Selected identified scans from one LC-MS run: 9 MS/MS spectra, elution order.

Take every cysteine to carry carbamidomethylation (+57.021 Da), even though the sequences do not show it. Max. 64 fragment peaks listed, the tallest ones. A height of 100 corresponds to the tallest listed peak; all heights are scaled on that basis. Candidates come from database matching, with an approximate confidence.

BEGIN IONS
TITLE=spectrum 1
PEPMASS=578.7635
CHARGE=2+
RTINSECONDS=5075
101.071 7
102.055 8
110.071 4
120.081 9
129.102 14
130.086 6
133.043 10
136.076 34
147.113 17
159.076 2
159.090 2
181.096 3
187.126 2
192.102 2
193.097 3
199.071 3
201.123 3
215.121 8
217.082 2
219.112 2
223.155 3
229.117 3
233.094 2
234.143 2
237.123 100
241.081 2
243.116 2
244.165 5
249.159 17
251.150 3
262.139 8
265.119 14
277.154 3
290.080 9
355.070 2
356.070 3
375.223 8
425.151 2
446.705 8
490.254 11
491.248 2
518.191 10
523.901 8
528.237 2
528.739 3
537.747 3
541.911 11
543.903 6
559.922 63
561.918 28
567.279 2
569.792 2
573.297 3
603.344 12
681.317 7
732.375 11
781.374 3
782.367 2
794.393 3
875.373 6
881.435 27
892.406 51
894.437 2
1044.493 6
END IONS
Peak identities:
imm(E)	102.055
y1-H2O	129.102
y1-NH3	130.086
imm(C(cam))	133.043
imm(Y)	136.076
y1	147.113
ID-CO internal	201.123
ID internal	229.117
a2	237.123
y2	262.139
b2	265.119
CE internal	290.080
y3	375.223
b3	425.151
y7++	446.705
y4	490.254
CEID internal	518.191
y8++	528.237
y5	603.344
y6	732.375
y7-NH3	875.373
y7	892.406
What it could be:
- TYCEIDLDK - 0.99
Modified residues: only the fixed ones; Calculated mass: 1155.5118 Da; Share of listed intensity explained: 55%; From protein: Transmembrane 9 superfamily member 3 (TM9SF3, Q9HD45); Measured neutral mass: 1155.512 Da

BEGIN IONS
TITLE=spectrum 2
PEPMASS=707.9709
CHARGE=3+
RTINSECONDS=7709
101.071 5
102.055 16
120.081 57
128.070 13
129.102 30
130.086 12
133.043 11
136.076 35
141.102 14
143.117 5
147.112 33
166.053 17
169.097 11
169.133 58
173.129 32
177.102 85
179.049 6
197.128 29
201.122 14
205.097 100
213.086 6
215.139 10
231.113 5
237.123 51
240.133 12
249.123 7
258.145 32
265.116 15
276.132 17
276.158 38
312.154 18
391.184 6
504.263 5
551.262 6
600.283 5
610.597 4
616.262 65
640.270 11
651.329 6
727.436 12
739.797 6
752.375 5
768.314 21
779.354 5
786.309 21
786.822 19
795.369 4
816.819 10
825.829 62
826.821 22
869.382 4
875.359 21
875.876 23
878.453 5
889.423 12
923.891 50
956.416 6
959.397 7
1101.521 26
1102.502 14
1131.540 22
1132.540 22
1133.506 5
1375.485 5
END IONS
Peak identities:
imm(E)	102.055
imm(F)	120.081
y1-H2O	129.102
y1-NH3	130.086
imm(C(cam))	133.043
AP-CO internal	141.102
y1	147.112
AP internal	169.097
PV-CO internal	169.133
a2	177.102
PV internal	197.128
b2	205.097
PD internal	213.086
TF-H2O internal	231.113
TF internal	249.123
y2-H2O	258.145
b3	276.132
y2	276.158
PVD internal	312.154
y3	391.184
y4	504.263
y9++	551.262
y16+++	616.262
y5	651.329
y12++	739.797
y6	752.375
y13++	768.314
b8-H2O	786.309
y14-H2O++	816.819
y14++	825.829
y15++	875.359
b17++	923.891
y17++	959.397
y9	1101.521
What it could be:
- GFAPVDGCGCPDHTFLDEK - 0.99
Modified residues: only the fixed ones; Calculated mass: 2120.8932 Da; Share of listed intensity explained: 68%; From protein: Mucin-2 (MUC2, Q02817); Measured neutral mass: 2120.891 Da

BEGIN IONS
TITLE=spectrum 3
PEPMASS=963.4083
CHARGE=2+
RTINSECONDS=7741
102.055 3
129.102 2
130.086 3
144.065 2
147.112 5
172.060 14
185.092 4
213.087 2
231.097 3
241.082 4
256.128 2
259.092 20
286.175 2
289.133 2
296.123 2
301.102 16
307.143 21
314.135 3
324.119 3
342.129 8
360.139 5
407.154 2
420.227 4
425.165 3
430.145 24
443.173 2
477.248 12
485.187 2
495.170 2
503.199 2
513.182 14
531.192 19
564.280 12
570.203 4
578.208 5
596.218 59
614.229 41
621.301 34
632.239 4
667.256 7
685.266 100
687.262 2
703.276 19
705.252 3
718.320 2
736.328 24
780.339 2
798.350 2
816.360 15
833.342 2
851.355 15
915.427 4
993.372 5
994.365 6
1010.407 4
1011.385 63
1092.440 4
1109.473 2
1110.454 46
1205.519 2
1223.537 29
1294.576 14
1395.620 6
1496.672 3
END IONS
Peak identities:
imm(E)	102.055
y1-H2O	129.102
y1-NH3	130.086
y1	147.112
y2-H2O	289.133
y2	307.143
y3	420.227
y4	477.248
y5	564.280
y6	621.301
y7-NH3	718.320
y8-NH3	833.342
y9-NH3	993.372
y9	1010.407
y10-NH3	1092.440
y10	1109.473
y11-NH3	1205.519
What it could be:
- [+43.0058]-EEETTALVCDNGSGLCK - 0.90
Modified residues: carbamylation on the N-terminus; Calculated mass: 1924.8143 Da; Share of listed intensity explained: 16%; From protein: Actin, gamma-enteric smooth muscle (ACTG2, P63267); Measured neutral mass: 1924.802 Da

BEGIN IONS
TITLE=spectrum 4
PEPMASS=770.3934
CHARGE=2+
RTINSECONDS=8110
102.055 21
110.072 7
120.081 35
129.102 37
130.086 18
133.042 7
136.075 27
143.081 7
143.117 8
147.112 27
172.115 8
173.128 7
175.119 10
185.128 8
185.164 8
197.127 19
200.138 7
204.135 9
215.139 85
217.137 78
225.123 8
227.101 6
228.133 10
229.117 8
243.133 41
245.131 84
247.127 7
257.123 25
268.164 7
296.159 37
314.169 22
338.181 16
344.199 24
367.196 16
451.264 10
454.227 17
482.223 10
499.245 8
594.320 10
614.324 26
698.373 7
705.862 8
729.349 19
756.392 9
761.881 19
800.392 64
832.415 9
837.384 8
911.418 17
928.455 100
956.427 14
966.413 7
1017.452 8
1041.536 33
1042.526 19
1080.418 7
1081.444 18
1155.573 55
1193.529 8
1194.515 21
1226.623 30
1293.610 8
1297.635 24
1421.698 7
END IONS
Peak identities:
a1	102.055
imm(Y)	136.075
AA internal	143.081
y1	175.119
IA internal	185.128
NI-CO internal	200.138
a2	215.139
b2-H2O	225.123
NI internal	228.133
b2	243.133
AAN internal	257.123
b3-H2O	296.159
b3	314.169
y2	338.181
b4-H2O	367.196
y3	451.264
b5-NH3	482.223
b5	499.245
b6-H2O	594.320
y4	614.324
y12++	705.862
y5	729.349
parent-NH3++	761.881
y6	800.392
y7-NH3	911.418
y7	928.455
y8	1041.536
y9	1155.573
y10	1226.623
y11	1297.635
What it could be:
- EIAANIQADYLYR - 0.99
Modified residues: none; Calculated mass: 1538.7729 Da; Share of listed intensity explained: 58%; From protein: NADH dehydrogenase [ubiquinone] iron-sulfur protein 8, mitochondrial (NDUFS8, O00217); Measured neutral mass: 1538.772 Da

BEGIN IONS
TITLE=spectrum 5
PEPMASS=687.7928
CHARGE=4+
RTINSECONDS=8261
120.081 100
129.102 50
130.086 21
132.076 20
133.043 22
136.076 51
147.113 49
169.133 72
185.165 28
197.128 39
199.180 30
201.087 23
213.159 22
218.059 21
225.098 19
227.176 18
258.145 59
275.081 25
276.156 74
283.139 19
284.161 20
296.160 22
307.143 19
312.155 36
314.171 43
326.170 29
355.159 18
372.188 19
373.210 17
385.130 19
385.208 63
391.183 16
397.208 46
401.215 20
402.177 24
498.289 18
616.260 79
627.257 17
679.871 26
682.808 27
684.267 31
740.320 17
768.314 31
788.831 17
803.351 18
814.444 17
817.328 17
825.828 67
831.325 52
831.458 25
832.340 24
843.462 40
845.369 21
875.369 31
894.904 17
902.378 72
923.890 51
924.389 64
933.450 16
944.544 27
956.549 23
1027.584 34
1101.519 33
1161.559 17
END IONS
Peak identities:
imm(F)	120.081
y1-H2O	129.102
y1-NH3	130.086
imm(C(cam))	133.043
y1	147.113
b2	225.098
y2-H2O	258.145
GCG internal	275.081
y2	276.156
PVD internal	312.155
y5++	326.170
b3	385.130
y3	391.183
y16+++	616.260
b5	627.257
b6	684.267
y13++	768.314
y14++	825.828
y15++	875.369
b8	902.378
y16++	923.890
y16++ isotope	924.389
y9	1101.519
What it could be:
- SHCLEGFAPVDGCGCPDHTFLDEK - 0.99
Modified residues: only the fixed ones; Calculated mass: 2747.1414 Da; Share of listed intensity explained: 47%; From protein: Mucin-2 (MUC2, Q02817); Measured neutral mass: 2747.142 Da

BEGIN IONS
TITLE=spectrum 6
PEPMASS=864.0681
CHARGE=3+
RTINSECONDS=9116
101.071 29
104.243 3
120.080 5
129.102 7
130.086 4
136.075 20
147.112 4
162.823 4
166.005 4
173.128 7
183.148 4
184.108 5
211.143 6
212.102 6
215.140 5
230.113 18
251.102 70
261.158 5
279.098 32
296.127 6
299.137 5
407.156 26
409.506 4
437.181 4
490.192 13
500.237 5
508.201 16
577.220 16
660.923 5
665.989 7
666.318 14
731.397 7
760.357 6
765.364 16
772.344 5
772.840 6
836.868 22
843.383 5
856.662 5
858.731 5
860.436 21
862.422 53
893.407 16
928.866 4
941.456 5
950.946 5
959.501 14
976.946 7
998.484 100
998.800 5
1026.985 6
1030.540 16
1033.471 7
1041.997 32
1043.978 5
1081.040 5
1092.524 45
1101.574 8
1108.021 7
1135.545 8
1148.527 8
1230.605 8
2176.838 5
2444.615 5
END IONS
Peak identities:
imm(Q)	101.071
imm(Y)	136.075
PL-CO internal	183.148
PL internal	211.143
QT-H2O internal	212.102
QT internal	230.113
a2	251.102
b2	279.098
b3	407.156
b4-H2O	490.192
y8++	500.237
b4	508.201
b5-H2O	577.220
y6	765.364
y13++	772.344
y13++ isotope	772.840
y14++	836.868
y7	862.422
y15++	893.407
y16-NH3++	941.456
y17++	998.484
y18-NH3++	1033.471
y18++	1041.997
y19++	1092.524
b10	1148.527
What it could be:
- DYQTSPLLETQAEDHPPRLYGC - 0.99
Modified residues: only the fixed ones; Calculated mass: 2589.1806 Da; Share of listed intensity explained: 69%; From protein: Scinderin (SCIN, Q9Y6U3); Measured neutral mass: 2589.182 Da

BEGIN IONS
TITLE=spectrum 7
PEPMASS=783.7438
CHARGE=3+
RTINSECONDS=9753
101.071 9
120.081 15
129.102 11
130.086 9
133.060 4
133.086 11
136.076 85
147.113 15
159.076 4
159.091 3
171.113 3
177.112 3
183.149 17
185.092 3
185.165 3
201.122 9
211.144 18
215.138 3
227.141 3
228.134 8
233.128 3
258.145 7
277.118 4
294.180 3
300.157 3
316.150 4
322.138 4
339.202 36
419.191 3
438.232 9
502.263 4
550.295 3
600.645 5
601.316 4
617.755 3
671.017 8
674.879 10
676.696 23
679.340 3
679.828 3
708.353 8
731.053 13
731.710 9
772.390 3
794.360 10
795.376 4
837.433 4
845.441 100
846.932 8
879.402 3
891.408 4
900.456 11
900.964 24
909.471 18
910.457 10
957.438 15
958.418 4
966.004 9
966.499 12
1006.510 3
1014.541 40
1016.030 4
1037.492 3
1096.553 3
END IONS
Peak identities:
imm(Q)	101.071
y1-H2O	129.102
y1-NH3	130.086
imm(Y)	136.076
y1	147.113
b2	159.076
PL-CO internal	183.149
IS internal	201.122
PL internal	211.144
NL internal	228.134
y2-NH3	258.145
b3	322.138
PLQ internal	339.202
b4	419.191
y3	438.232
YPLQ internal	502.263
y11++	674.879
y17+++	676.696
y18+++	731.053
y14++	845.441
y15-H2O++	900.456
y15-NH3++	900.964
y15++	909.471
y16++	966.004
y16++ isotope	966.499
y17++	1014.541
What it could be:
- SAYPLQPEDVNLRVISEYQK - 0.90
Modified residues: none; Calculated mass: 2348.2012 Da; Share of listed intensity explained: 73%; From protein: N-acetylneuraminate-9-phosphate synthase (NANS, Q9NR45); Measured neutral mass: 2348.210 Da

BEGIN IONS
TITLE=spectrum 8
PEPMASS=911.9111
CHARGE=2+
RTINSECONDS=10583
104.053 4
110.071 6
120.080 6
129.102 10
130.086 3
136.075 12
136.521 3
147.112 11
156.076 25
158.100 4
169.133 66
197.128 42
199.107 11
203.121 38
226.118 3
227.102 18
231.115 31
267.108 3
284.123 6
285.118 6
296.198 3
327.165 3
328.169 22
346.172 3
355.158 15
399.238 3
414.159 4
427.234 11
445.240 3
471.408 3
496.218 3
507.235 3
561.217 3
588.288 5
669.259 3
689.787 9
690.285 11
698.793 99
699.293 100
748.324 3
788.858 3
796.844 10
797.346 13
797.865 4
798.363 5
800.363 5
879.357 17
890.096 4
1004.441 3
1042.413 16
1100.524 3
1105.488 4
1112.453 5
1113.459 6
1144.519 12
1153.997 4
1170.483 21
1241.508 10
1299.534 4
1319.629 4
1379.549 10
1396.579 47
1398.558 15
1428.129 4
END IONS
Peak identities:
imm(M)	104.053
imm(H)	110.071
imm(F)	120.080
imm(Y)	136.075
y1	156.076
VP-CO internal	169.133
VP internal	197.128
PE-CO internal	199.107
a2	203.121
PE internal	227.102
b2	231.115
y2-H2O	267.108
PEG internal	284.123
y2	285.118
VPV internal	296.198
b3	328.169
PEGA internal	355.158
a4	399.238
y3	414.159
b4	427.234
y12-H2O++	689.787
y5-H2O	690.285
y12++	698.793
y12++ isotope	699.293
y13++	748.324
y14++	796.844
y14++ isotope	797.346
y7	879.357
y8	1042.413
y9	1113.459
y10	1170.483
y11	1299.534
y12-NH3	1379.549
y12	1396.579
What it could be:
- MVPVPEGAYGNFFEEH - 0.99
Modified residues: none; Calculated mass: 1821.8032 Da; Share of listed intensity explained: 83%; From protein: Villin-like protein (VILL, O15195); Measured neutral mass: 1821.808 Da

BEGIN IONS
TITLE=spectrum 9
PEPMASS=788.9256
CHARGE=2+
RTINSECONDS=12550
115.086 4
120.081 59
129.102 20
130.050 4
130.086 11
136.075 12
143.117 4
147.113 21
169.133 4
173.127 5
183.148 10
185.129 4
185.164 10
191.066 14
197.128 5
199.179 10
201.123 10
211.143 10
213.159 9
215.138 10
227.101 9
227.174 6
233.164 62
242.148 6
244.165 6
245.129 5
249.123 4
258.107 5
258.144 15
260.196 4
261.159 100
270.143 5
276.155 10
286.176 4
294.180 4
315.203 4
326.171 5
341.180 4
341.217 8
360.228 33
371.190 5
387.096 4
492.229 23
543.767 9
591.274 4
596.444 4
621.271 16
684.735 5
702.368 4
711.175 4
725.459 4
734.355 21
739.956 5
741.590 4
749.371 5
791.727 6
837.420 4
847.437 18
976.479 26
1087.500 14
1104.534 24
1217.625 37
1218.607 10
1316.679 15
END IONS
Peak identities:
imm(F)	120.081
y1-H2O	129.102
y1-NH3	130.086
y1	147.113
LV-CO internal	185.164
IL-CO internal	199.179
LV internal	213.159
IL internal	227.174
a2	233.164
LQ internal	242.148
QE internal	258.107
y2-H2O	258.144
b2	261.159
y2	276.155
VLQ internal	341.217
b3	360.228
LQE internal	371.190
y4	492.229
y9-H2O++	543.767
y5	621.271
y6	734.355
y7	847.437
y8	976.479
y9	1104.534
y10	1217.625
What it could be:
- FLVLQEILESEEK - 0.99
Modified residues: none; Calculated mass: 1575.8396 Da; Share of listed intensity explained: 70%; From protein: PDZ and LIM domain protein 1 (PDLIM1, O00151); Measured neutral mass: 1575.837 Da

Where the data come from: The biological material was derived from Homo sapiens. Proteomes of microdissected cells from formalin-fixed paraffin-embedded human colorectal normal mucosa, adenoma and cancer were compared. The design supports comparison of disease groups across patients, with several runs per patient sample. Sample conditions: material: colorectal tissue, microdissected cells (FFPE); clinical group: normal mucosa. The experiment used HCD for fragmentation.